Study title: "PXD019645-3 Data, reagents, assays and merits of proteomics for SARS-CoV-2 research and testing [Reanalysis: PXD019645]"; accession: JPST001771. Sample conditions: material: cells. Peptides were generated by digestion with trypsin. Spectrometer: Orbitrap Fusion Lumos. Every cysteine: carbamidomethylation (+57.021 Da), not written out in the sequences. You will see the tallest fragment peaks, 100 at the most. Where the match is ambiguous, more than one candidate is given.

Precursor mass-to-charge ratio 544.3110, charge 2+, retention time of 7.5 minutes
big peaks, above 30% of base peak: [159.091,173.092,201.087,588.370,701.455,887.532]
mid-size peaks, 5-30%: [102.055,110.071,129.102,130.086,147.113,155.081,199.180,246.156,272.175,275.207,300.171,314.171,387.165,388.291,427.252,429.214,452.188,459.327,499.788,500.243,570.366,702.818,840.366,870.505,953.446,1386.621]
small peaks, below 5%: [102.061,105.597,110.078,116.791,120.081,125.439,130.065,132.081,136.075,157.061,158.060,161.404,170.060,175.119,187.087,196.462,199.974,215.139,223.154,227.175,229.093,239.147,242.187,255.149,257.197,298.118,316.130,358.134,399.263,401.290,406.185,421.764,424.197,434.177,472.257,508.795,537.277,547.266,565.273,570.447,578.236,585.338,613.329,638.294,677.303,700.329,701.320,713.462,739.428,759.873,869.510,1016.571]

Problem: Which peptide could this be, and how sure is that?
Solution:
- AEWIEAIKK (prob. 0.99)

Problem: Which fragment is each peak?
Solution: 102.055 is Imm-E, 129.102 is y1-18, 130.086 is y1-17, 147.113 is y1, 159.091 is Imm-W, 173.092 is a2, 201.087 is b2, 242.187 is internal-IK, 257.197 is y2-18, 272.175 is internal-WI-28, 275.207 is y2, 298.118 is internal-EW-18, 300.171 is internal-WI, 314.171 is internal-IEA, 316.130 is internal-EW, 387.165 is b3, 388.291 is y3, 427.252 is internal-IEAI, 429.214 is internal-EWI, 459.327 is y4, 499.788 is y8-18^2, 508.795 is y8^2, 570.366 is y5-18, 588.370 is y5, 700.329 is b6, 701.455 is y6, 870.505 is y7-17, 887.532 is y7, 1016.571 is y8

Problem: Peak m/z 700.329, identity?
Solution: m/z 700.329 represents b6, namely the first 6 residues (AEWIEA), charge 1+.

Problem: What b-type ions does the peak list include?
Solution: b2, b3 and b6.